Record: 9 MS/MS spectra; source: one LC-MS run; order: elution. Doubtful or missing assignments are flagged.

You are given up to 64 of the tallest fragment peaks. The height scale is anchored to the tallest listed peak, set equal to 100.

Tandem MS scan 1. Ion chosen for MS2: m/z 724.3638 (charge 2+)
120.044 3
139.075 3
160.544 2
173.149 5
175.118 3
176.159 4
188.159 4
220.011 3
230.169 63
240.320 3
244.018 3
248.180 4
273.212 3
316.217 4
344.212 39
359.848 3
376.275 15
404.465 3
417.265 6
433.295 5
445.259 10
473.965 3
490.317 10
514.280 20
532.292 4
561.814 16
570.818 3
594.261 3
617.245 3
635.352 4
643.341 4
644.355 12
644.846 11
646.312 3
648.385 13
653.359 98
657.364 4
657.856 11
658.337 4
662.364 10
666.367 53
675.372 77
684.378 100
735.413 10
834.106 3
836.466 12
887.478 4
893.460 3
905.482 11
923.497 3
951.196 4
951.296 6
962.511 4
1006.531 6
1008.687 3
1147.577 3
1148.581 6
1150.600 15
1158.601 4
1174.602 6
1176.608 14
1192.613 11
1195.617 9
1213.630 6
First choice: [+229.1629]-NTS[+79.9663]TSGTGGK[+229.1629]
Estimated probability: 85%
Not ruled out: [+229.1629]-NTST[+79.9663]SGTGGK[+229.1629] (confidence 10%)
The fragments leave the site open.
Share of listed intensity explained: 38%
Assigned peaks under the best match:
- whole tag, 230.169
- a1, 316.217
- b1, 344.212
- y1, 376.275
- a2, 417.265
- y2, 433.295
- b2, 445.259
- y3, 490.317
- b3-H3PO4, 514.280
- y5, 648.385
- prec-H3PO4++, 675.372
- y6, 735.413
- y7, 836.466
- y8-H3PO4, 905.482
- y9-H3PO4, 1006.531

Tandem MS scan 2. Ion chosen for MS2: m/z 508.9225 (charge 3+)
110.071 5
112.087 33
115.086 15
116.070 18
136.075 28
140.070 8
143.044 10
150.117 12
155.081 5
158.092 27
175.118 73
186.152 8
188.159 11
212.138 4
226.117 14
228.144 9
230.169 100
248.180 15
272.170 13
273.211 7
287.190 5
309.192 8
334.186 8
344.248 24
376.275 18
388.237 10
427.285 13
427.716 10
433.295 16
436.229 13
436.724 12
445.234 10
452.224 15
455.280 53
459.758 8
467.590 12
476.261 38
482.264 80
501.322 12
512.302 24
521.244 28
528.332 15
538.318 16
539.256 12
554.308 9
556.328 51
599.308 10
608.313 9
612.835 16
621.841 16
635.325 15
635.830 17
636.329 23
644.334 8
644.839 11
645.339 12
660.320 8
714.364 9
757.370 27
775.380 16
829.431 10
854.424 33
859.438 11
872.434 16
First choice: [+229.1629]-PQT[+79.9663]PPRSGGYR
Estimated probability: 80%
Not ruled out: [+229.1629]-PQTPPRS[+79.9663]GGYR (confidence 15%)
The fragments leave the site open.
Assigned peaks under the best match:
- R-NH3 immonium, 112.087
- Y immonium, 136.075
- y1-NH3, 158.092
- y1, 175.118
- whole tag, 230.169
- a2, 427.285
- y8-H2O++, 436.229
- y8-NH3++, 436.724
- y8++, 445.234
- y4, 452.224
- b2, 455.280
- prec-H3PO4+++, 476.261
- y5-H2O, 521.244
- b3-H3PO4, 538.318
- y5, 539.256
- y7-NH3, 775.380
- y8-NH3, 872.434

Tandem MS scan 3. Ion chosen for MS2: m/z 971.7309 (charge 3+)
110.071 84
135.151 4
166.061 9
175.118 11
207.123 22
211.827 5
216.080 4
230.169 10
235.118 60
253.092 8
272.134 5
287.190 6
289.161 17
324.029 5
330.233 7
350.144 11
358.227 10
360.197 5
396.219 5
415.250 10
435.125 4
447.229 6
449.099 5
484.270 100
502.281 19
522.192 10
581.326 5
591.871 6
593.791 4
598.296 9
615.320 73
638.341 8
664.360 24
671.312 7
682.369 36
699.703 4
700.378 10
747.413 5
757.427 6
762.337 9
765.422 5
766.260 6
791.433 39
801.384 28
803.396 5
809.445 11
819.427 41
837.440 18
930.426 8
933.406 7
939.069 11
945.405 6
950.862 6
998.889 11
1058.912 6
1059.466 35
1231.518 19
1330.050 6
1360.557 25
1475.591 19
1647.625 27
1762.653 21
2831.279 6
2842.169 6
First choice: [+229.1629]-GAGSPT[+79.9663]HPHDGDDEGDEEGEPASAGGR
Estimated probability: 60%
Not ruled out: [+229.1629]-GAGS[+79.9663]PTHPHDGDDEGDEEGEPASAGGR (confidence 35%)
The fragments leave the site open.
Assigned peaks under the best match:
- H immonium, 110.071
- y1, 175.118
- int HP-CO, 207.123
- whole tag, 230.169
- int HP, 235.118
- int HD, 253.092
- y3-NH3, 272.134
- b1, 287.190
- y3, 289.161
- a2, 330.233
- int PHD, 350.144
- b2, 358.227
- y4, 360.197
- b3, 415.250
- y5, 447.229
- b4-H2O, 484.270
- b4, 502.281
- int PHDGD, 522.192
- b5-H2O, 581.326
- y7-NH3, 598.296
- y7, 615.320
- b6-H3PO4, 682.369
- b6-H2O, 762.337
- y9, 801.384
- b7-H3PO4, 819.427
- y10, 930.426
- prec-H3PO4+++, 939.069
- y20++, 998.889
- y21-NH3++, 1058.912
- y11, 1059.466
- y13, 1231.518
- y14, 1360.557
- y15, 1475.591
- y17, 1647.625
- y18, 1762.653

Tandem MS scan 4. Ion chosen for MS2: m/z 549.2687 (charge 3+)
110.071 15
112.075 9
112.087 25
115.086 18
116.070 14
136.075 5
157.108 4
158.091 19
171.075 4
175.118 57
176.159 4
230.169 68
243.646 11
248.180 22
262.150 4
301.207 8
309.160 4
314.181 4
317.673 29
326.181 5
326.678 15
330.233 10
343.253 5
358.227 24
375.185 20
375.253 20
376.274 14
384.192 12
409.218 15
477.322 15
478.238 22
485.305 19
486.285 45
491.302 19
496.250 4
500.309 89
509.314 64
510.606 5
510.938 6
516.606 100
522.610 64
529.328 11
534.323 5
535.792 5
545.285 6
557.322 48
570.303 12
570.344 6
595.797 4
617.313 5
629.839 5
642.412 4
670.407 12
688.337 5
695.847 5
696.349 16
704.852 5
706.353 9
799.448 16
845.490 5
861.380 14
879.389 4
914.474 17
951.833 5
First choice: [+229.1629]-QQALEDRS[+79.9663]FSR
Estimated probability: 98%
Share of listed intensity explained: 50%
Assigned peaks:
- R-NH3 immonium, 112.087
- y1-H2O, 157.108
- y1-NH3, 158.091
- y1, 175.118
- whole tag, 230.169
- y2, 262.150
- y5-H3PO4++, 317.673
- a1, 330.233
- b1, 358.227
- y6-H3PO4++, 375.185
- y3, 409.218
- y4-H3PO4, 478.238
- b2, 486.285
- y8-H3PO4++, 496.250
- prec-H3PO4+++, 516.606
- a3, 529.328
- b7++, 535.792
- b3, 557.322
- b8-H3PO4++, 570.303
- y10-H3PO4++, 595.797
- a4, 642.412
- b4, 670.407
- b5, 799.448
- b6, 914.474

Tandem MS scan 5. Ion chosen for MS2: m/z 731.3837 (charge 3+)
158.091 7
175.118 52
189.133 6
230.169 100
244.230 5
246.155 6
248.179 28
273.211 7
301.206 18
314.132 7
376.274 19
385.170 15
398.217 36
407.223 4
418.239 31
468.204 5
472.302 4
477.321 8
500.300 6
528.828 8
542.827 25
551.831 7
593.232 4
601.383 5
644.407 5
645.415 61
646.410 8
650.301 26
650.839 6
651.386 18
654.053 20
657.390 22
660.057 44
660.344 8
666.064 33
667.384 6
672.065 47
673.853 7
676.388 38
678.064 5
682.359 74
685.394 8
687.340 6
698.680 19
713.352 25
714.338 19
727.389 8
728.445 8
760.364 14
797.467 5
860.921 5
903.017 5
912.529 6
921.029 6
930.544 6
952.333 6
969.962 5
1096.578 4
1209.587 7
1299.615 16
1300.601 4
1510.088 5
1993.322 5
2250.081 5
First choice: [+229.1629]-AGAAGT[+79.9663]SK[+229.1629]PST[+79.9663]PATK[+229.1629]
Estimated probability: 45%
Not ruled out: [+229.1629]-AGAAGTS[+79.9663]K[+229.1629]PST[+79.9663]PATK[+229.1629] (confidence 35%); [+229.1629]-AGAAGT[+79.9663]SK[+229.1629]PS[+79.9663]TPATK[+229.1629] (confidence 5%); [+229.1629]-AGAAGTS[+79.9663]K[+229.1629]PS[+79.9663]TPATK[+229.1629] (confidence 5%)
The fragments leave the site open.
Assigned peaks under the best match:
- whole tag, 230.169
- a1, 273.211
- b1, 301.206
- y1, 376.274
- a4, 472.302
- y2, 477.321
- b4, 500.300
- b8-H3PO4++, 542.827
- y4, 645.415
- b7-H3PO4, 727.389
- y5-H3PO4, 728.445
- y7-H3PO4, 912.529

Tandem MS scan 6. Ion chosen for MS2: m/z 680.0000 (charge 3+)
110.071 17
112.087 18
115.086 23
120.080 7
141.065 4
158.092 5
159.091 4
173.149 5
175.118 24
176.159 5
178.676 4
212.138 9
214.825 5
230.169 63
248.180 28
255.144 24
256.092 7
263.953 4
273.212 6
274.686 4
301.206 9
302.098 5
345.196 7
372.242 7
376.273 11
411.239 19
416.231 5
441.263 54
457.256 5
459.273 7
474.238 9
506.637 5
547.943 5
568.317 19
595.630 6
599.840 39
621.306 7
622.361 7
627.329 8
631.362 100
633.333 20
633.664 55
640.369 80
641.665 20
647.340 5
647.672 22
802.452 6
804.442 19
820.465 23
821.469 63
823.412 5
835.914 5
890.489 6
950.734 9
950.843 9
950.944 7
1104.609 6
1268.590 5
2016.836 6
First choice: [+229.1629]-DEFWSRS[+79.9663]PRPAQPR
Estimated probability: 98%
Share of listed intensity explained: 31%
Assigned peaks:
- R-NH3 immonium, 112.087
- F immonium, 120.080
- y1-NH3, 158.092
- W immonium, 159.091
- y1, 175.118
- whole tag, 230.169
- y2-NH3, 255.144
- b1, 345.196
- y7++, 411.239
- b2, 474.238
- y5, 568.317
- b3, 621.306
- prec-H3PO4+++, 647.340
- y7-NH3, 804.442
- y7, 821.469
- y8-H3PO4, 890.489

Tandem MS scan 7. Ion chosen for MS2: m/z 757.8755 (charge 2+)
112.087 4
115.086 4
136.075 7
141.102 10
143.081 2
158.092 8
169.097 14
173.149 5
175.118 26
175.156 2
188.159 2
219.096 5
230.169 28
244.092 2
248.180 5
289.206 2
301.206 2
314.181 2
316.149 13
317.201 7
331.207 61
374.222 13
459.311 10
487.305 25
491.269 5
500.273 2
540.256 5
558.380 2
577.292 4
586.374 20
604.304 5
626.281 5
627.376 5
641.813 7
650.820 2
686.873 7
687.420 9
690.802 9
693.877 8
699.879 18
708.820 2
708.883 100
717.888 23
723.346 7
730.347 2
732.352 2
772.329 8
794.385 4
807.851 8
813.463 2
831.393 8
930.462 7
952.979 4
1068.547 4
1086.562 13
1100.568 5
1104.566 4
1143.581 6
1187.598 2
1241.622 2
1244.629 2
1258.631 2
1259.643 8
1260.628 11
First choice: [+229.1629]-SGLVTGS[+79.9663]GTDGVR
Estimated probability: 95%
Share of listed intensity explained: 60%
Assigned peaks:
- R-NH3 immonium, 112.087
- y1-NH3, 158.092
- y1, 175.118
- whole tag, 230.169
- a1, 289.206
- y3-NH3, 314.181
- b1, 317.201
- y3, 331.207
- b2, 374.222
- a3, 459.311
- b3, 487.305
- a4, 558.380
- b4, 586.374
- y6, 604.304
- b5, 687.420
- prec-H3PO4++, 708.883
- y8-H3PO4, 730.347
- b7-H3PO4, 813.463
- y9-H3PO4, 831.393
- y10-H3PO4, 930.462
- b10-H3PO4, 1086.562
- y12-H3PO4, 1100.568
- b11-H3PO4, 1143.581

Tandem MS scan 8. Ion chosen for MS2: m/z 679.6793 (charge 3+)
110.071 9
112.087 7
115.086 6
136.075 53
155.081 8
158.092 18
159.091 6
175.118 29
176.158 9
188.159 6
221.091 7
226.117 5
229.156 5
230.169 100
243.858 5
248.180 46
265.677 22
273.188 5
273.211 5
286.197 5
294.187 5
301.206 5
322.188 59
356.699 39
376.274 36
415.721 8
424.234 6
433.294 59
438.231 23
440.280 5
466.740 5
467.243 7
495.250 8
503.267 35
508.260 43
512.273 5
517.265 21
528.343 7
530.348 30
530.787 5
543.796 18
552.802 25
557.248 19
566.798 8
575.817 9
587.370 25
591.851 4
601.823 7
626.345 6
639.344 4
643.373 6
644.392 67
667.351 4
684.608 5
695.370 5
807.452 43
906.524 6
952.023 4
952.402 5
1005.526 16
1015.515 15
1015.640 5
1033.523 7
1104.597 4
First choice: [+229.1629]-ARADS[+79.9663]YGTVYGGPGK[+229.1629]
Estimated probability: 99%
Share of listed intensity explained: 63%
Assigned peaks:
- R-NH3 immonium, 112.087
- Y immonium, 136.075
- int GP, 155.081
- int YG, 221.091
- b2++, 229.156
- whole tag, 230.169
- y3++, 265.677
- a1, 273.211
- y4++, 294.187
- b1, 301.206
- b4++, 322.188
- b5-H3PO4++, 356.699
- y1, 376.274
- y2, 433.294
- b6-H3PO4++, 438.231
- b2-NH3, 440.280
- b7-H3PO4++, 466.740
- b8-H3PO4++, 517.265
- b3, 528.343
- y3, 530.348
- b8-H2O++, 557.248
- b9-H3PO4++, 566.798
- y4, 587.370
- b4-NH3, 626.345
- b4, 643.373
- y5, 644.392
- y6, 807.452
- y7, 906.524
- b8-H3PO4, 1033.523

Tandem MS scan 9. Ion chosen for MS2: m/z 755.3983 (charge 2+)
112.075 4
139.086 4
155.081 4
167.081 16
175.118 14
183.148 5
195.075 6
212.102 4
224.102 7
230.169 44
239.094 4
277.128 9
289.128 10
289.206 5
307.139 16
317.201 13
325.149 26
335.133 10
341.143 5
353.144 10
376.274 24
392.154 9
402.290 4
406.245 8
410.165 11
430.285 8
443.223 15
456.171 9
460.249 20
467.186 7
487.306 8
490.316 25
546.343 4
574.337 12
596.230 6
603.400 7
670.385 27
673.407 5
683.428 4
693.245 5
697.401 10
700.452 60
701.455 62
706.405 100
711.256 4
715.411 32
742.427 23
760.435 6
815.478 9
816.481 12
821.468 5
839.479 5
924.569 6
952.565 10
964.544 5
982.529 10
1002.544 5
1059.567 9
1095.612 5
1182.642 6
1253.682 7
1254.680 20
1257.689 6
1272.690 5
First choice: [+229.1629]-SLGSVS[+79.9663]PLPSTR
Estimated probability: 99%
Share of listed intensity explained: 39%
Assigned peaks:
- y1, 175.118
- whole tag, 230.169
- a1, 289.206
- b1, 317.201
- a2, 402.290
- b2, 430.285
- y4-NH3, 443.223
- y4, 460.249
- b3, 487.306
- a4, 546.343
- b4, 574.337
- y6, 670.385
- b5, 673.407
- prec-H3PO4++, 706.405
- b6-H3PO4, 742.427
- b7-H3PO4, 839.479
- b8-H3PO4, 952.565
- y10-H3PO4, 982.529
- y11-H3PO4, 1095.612

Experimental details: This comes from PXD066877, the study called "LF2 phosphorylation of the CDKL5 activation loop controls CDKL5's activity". Sample: Chlamydomonas reinhardtii. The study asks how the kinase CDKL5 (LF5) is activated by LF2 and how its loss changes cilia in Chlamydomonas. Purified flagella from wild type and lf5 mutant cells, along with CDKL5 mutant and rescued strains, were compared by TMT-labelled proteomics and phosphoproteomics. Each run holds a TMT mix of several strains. Recorded for this sample: method: TMT 6-plex, Q Exactive Plus. Digestion was done with trypsin. The fragmentation method was HCD.